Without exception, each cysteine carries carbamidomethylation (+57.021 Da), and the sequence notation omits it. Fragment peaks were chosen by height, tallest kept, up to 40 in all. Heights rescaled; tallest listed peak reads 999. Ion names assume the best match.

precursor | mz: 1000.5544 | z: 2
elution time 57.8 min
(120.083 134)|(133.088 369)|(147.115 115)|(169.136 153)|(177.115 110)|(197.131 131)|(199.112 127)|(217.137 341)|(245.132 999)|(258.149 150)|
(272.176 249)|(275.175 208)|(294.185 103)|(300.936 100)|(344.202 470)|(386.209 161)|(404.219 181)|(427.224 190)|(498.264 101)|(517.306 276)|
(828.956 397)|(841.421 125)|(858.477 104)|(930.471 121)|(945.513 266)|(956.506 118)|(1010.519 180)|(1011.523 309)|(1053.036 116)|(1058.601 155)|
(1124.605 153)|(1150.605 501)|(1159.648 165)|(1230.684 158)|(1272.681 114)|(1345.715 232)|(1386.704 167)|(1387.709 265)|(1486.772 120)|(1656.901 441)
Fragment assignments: 147.115 y(1) +K, 275.175 y(2) +Q, 404.219 y(3) +E, 517.306 y(4) +L, 858.477 y(7) +NQV, 945.513 y(8) +S, 1058.601 y(9) +L, 1159.648 y(10) +T, 1230.684 y(11) +A, 1345.715 y(12) +D, 1656.901 y(15) +PTI, 828.956 y(15)++, 245.132 b(2) +FP, 344.202 b(3) +V, 258.149 y(2)-NH3, 386.209 y(3)-H2O, 1124.605 b(11)-H2O, 217.137 a(2), 169.136 internal PV-CO, 197.131 internal PV, 199.112 internal PT, 294.185 internal PVP, 427.224 internal PTID, 498.264 internal PTIDA, 120.083 imm F
Suggested sequence: FPVPTIDATLSNQVLEQK (confidence 0.99)
Mass error: +15.8 ppm | Intensity explained: 67% | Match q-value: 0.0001 | Taxon: Brochothrix thermosphacta

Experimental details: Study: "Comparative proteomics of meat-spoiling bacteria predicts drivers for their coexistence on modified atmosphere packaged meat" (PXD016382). Experimental condition: material: bacterial cells; medium: meat simulation medium; time: exponential growth phase. Enzyme used for proteolysis: trypsin. Tandem mass spectra were obtained on Q Exactive HF-X by means of HCD fragmentation.